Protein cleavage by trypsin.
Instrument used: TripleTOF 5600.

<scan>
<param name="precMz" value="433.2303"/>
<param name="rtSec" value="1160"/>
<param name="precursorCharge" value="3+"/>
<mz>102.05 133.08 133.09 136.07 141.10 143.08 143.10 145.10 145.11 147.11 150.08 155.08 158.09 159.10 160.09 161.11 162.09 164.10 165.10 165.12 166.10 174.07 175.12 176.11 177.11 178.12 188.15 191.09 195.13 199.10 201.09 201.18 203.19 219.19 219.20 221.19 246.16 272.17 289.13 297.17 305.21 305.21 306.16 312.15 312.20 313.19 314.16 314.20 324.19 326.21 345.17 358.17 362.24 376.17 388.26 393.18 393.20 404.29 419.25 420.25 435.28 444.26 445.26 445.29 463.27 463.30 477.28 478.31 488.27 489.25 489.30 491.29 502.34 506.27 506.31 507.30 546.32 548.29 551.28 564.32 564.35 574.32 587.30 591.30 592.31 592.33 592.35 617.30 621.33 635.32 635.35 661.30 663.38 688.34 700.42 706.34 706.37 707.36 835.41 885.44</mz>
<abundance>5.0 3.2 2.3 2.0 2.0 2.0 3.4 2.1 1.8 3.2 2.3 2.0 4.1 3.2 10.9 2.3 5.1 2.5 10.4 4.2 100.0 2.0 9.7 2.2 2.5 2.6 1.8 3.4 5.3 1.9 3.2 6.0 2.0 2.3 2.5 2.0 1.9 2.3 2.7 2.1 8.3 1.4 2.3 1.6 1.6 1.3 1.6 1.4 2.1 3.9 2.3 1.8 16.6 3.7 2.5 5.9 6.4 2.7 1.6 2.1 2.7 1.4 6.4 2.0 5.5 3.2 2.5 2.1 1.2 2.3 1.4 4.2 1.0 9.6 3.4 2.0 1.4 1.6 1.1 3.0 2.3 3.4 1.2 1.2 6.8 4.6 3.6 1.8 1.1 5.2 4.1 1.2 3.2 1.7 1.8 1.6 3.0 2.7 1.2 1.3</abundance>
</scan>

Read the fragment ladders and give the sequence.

At charge 3+, a precursor m/z of 433.2303 gives a neutral mass of 1296.669 Da.

y series read C-terminus first; origin at water plus a proton (19.018):
y1 175.12: +156.10 = R
y2 306.16: +131.04 = M
y3 393.20: +87.04 = S
y4 506.27: +113.07 = L/I
y5 635.32: +129.05 = E
y6 706.34: +71.02 = A
Between the last y ion and the whole peptide (MH+): 591.34 = maybe M + R, or T + W, after taking off the terminal +304.21; order not shown

b ions: N-terminus first, starting mass one proton (1.007):
b1 362.24: +361.23 = G with the terminal +304.21
b2 463.27: +101.03 = T

b 463.27 plus y 706.34 differs from the neutral mass plus two protons by 129.07 = E

The peptide comes out as (+304.21)-GTEAELSMR, calculated mass 1296.665 Da. Telling L from I takes more than these masses.

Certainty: 0.99
Peak annotations: immonium E 102.05, y(1)-NH3 158.09, y(1) 175.12, y(2)-NH3 289.13, cleaved tag 305.21, y(2) 306.16, y(6)-NH3++ 345.17, b(1) 362.24, y(3)-NH3 376.17, y(3) 393.20, b(2)-H2O 445.26, b(2) 463.27, y(4)-H2O 488.27, y(4)-NH3 489.25, y(4) 506.27, a(3) 564.32, b(3)-H2O 574.32, b(3) 592.33, y(5)-H2O 617.30, y(5) 635.32, y(6)-H2O 688.34, y(6) 706.34, y(7) 835.41